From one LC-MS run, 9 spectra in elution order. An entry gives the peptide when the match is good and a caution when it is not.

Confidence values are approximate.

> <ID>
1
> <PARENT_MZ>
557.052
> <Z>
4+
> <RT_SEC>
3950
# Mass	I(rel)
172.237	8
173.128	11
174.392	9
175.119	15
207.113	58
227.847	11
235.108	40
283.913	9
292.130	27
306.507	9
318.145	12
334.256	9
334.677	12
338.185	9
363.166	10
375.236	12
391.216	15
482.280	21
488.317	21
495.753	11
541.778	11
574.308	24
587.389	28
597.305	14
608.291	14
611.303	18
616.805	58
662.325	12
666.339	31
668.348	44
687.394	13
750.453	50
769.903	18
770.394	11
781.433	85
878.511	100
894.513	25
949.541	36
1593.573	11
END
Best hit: LSHVHISESQNVIIADH[Carbamidomethyl]IR
Certainty: favoured
Observed mass: 2224.179 Da
Matched peaks:
y1 175.119
y3 482.280
y4 597.305
y5 668.348
y5(2+) 334.677
y6 781.433
y6(2+) 391.216
y7 894.513
y13(2+) 769.903
b3 338.185
b5 574.308
b6 687.394
b9(2+) 495.753
b11(2+) 616.805
b12(2+) 666.339
b11-17(2+) 608.291
a2 173.128

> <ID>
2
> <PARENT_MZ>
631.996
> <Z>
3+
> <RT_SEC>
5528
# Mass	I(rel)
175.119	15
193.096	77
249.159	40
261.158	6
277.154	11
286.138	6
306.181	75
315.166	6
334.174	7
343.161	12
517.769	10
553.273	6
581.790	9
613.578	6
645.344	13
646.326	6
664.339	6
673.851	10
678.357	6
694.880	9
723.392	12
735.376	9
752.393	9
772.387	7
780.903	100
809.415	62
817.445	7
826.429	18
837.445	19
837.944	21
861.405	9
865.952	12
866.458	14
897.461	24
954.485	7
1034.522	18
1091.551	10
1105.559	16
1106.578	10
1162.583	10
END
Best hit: YLGD[Carbamidomethyl]VAIAHATGAVWHR
Certainty: uncertain
Could also be: [Carbamidomethyl]-YLGDVAIAHATGAVWHR [outside chance]
The site of the modification is ambiguous.
Observed mass: 1892.966 Da
Matched peaks (best match):
y1 175.119
y7 826.429
y8 897.461
y9 1034.522
y9(2+) 517.769
y10 1105.559
y12(2+) 645.344
y13(2+) 694.880
y14(2+) 780.903
y15(2+) 809.415
y16(2+) 865.952
b2 277.154
b3 334.174
y14-17(2+) 772.387
a2 249.159
a3 306.181
int. LGD[Carbamidomethyl] 343.161
y16(2+) isotope 866.458

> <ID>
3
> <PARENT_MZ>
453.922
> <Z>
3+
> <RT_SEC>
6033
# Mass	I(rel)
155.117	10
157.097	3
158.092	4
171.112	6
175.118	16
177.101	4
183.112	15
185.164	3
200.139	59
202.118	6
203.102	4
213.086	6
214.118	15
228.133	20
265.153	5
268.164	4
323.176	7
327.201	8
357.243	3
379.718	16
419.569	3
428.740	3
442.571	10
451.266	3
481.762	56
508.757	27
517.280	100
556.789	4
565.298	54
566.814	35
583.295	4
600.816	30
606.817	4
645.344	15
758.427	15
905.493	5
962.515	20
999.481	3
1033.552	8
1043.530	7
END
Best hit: NLVAGFIH[Carbamidomethyl]IYR
Certainty: probable
Bond coverage: 8 of 10
Observed mass: 1358.744 Da
Matched peaks:
y1 175.118
y3 451.266
y4 645.344
y4(2+) 323.176
y5 758.427
y5(2+) 379.718
y6 905.493
y7 962.515
y7(2+) 481.762
y8 1033.552
y8(2+) 517.280
y9(2+) 566.814
b2 228.133
b3 327.201
y1-17 158.092
a2 200.139
int. VA 171.112

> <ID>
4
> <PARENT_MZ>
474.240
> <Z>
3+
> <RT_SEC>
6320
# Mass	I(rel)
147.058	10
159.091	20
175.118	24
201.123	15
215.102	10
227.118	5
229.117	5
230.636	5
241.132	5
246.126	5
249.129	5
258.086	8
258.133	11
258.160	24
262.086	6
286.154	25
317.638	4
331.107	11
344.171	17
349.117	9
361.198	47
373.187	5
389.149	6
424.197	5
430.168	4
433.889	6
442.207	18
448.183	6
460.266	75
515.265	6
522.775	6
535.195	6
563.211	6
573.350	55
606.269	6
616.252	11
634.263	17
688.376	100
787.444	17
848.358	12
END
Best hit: unassigned
Observed mass: 1419.698 Da

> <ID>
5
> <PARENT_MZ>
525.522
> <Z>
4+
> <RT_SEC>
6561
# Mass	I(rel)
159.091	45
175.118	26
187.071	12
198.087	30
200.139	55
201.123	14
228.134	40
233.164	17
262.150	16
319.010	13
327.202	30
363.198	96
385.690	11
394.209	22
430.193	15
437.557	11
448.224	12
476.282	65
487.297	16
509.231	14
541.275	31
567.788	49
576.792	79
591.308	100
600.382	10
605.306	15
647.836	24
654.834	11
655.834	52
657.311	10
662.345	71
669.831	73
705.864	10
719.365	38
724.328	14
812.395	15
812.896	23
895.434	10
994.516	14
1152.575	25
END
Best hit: LFDERPHVSAWVADITSR
Certainty: secure
Bond coverage: 11 of 17
Observed mass: 2098.059 Da
Matched peaks:
y1 175.118
y2 262.150
y3 363.198
y4 476.282
y5 591.308
y6 662.345
b7 895.434
b7(2+) 448.224
b8 994.516
b9(2+) 541.275
b10 1152.575
b10(2+) 576.792
b11(2+) 669.831
b12(2+) 719.365
b14(2+) 812.395
b10-18(2+) 567.788
a2 233.164
int. AD 187.071
W immonium 159.091
b14(2+) isotope 812.896

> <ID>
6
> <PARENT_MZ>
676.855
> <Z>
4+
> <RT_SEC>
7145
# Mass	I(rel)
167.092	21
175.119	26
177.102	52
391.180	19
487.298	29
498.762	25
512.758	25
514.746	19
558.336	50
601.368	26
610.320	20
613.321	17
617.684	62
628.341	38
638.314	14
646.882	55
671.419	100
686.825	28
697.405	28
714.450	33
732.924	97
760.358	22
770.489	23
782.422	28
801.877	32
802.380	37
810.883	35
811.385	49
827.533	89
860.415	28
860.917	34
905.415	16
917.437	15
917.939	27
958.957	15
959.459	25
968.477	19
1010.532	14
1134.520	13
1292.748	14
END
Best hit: H[Carbamidomethyl]SVYSNC[Carbamidomethyl]RPTIFTVNTVLAAQLR
Certainty: outside chance
Could also be: [Carbamidomethyl]-HSVYSNC[Carbamidomethyl]RPTIFTVNTVLAAQLR [outside chance]
The site of the modification is ambiguous.
Observed mass: 2703.391 Da
Matched peaks (best match):
y1 175.119
y4 487.298
y5 558.336
y6 671.419
y7 770.489
b11(2+) 686.825
b12(2+) 760.358
b13(2+) 810.883
b14(2+) 860.415
b15(2+) 917.437
b13-18(2+) 801.877
b16-18(2+) 958.957
a1 167.092
b13-18(2+) isotope 802.380
b13(2+) isotope 811.385
b14(2+) isotope 860.917
b15(2+) isotope 917.939
b16-18(2+) isotope 959.459

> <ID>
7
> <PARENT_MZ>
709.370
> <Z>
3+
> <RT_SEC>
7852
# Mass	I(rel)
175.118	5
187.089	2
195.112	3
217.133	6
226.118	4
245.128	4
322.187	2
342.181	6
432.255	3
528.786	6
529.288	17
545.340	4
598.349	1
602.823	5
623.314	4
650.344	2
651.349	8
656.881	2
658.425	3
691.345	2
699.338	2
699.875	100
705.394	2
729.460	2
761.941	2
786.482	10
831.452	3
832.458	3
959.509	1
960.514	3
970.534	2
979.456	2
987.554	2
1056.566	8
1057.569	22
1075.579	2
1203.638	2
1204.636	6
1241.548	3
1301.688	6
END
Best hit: SIH[Carbamidomethyl]VEPSDGFDVGAILSVAR
Certainty: outside chance
Could also be: [Carbamidomethyl]-SIHVEPSDGFDVGAILSVAR [outside chance]
The site of the modification is ambiguous.
Observed mass: 2125.088 Da
Matched peaks (best match):
y1 175.118
y4 432.255
y5 545.340
y6 658.425
y7 729.460
y8 786.482
b5 623.314
b9 979.456
b11 1241.548
y13-18 1301.688
y13-18(2+) 651.349

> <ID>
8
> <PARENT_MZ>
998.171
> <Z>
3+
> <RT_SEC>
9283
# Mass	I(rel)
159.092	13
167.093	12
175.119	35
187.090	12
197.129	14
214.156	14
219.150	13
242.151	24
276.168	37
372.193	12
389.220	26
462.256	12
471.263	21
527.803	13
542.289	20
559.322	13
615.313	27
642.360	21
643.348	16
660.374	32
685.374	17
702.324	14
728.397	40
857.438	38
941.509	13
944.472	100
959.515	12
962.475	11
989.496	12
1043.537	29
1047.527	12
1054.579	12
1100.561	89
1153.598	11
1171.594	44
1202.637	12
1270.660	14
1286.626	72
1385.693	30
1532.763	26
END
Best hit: unassigned
Observed mass: 2991.491 Da

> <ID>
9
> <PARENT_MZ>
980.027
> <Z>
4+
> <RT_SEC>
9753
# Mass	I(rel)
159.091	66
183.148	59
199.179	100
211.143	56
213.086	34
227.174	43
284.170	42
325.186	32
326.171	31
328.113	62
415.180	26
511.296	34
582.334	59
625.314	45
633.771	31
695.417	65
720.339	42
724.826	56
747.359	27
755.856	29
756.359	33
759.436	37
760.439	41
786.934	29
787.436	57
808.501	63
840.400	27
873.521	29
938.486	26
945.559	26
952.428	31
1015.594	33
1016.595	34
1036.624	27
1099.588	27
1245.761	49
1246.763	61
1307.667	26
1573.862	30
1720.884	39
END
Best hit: LIWTIAEHIDLEGLDPLLADDPDDPLN[Deamidated]IIIANIHK
Certainty: favoured
Could also be: LIWTIAEHIDLEGLDPLLADDPDDPLNIIIANIHK isolated at M+1 [outside chance]
A deamidated peptide is hard to tell from a heavier isotope of the unmodified one.
Observed mass: 3916.079 Da
Matched peaks (best match):
y2 284.170
y4 511.296
y5 582.334
y6 695.417
y7 808.501
y9 1036.624
y11 1246.763
y14 1573.862
y14(2+) 787.436
y20(2+) 1099.588
b2 227.174
a2 199.179
int. PL-28 183.148
int. PL 211.143
int. DP 213.086
int. LDP 326.171
int. DDP 328.113
int. DLEG 415.180
int. PLLADD 625.314
W immonium 159.091

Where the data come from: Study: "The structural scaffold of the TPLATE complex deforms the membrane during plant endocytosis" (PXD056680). The sample under study is from Arabidopsis thaliana. Digestion was done with trypsin.